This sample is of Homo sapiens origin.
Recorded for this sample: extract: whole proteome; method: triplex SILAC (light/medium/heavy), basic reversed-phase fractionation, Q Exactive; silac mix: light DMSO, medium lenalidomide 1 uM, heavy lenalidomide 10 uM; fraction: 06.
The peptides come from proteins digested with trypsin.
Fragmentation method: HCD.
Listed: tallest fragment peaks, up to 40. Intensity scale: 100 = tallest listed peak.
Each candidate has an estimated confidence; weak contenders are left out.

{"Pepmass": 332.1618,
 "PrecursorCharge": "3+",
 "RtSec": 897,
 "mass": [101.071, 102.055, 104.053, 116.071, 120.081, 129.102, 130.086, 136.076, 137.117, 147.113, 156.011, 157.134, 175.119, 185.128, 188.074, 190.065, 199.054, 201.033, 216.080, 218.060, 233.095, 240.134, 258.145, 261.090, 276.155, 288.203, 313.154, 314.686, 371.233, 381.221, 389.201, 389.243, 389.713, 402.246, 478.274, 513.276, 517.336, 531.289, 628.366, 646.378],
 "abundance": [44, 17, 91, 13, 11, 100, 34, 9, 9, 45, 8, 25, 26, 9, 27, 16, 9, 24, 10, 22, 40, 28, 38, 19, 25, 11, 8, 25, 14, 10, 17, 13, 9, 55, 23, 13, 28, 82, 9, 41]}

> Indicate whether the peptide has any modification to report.
Modified: yes (carbamidomethylation on C2).

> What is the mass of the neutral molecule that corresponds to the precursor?
993.464 Da, where the mass equals 3 times (m/z − 1.00728).

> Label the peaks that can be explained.
* 147.11 = y_1 +K
* 276.16 = y_2 +E
* 389.24 = y_3 +I
* 517.34 = y_4 +K
* 646.38 = y_5 +E
* 313.15 = y_7^3 +C(+57.02)M
* 218.06 = b_2 +GC(+57.02)
* 129.10 = y_1-H2O
* 130.09 = y_1-NH3
* 258.15 = y_2-H2O
* 371.23 = y_3-H2O
* 628.37 = y_5-H2O
* 314.69 = y_5-H2O^2
* 190.07 = a_2
* 102.06 = immonium E
* 104.05 = immonium M

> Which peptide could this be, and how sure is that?
GC(+57.02)MEKIEK
Confidence: near certain